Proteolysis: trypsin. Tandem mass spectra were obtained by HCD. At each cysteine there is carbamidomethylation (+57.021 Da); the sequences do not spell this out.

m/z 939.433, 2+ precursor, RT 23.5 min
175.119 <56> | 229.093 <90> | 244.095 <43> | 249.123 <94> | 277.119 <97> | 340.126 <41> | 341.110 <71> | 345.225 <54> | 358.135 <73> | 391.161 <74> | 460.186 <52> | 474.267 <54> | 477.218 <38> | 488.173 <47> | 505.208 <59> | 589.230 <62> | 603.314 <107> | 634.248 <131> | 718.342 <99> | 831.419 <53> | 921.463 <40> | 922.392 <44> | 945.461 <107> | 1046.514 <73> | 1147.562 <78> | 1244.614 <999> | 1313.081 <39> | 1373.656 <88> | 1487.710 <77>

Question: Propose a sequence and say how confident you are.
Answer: FENNEPTTNIDEEGIR, 99%

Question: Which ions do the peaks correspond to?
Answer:
y11	1244.614
b5	634.248
y5	603.314
y8	945.461
y6	718.342
b2	277.119
a2	249.123
NN internal	229.093
y12	1373.656
y10	1147.562
y13	1487.710
b3	391.161
ENN internal	358.135
y9	1046.514
b4	505.208
y1	175.119
y4	474.267
y3	345.225
y7	831.419
b4-NH3	488.173
EN internal	244.095
ENN-H2O internal	340.126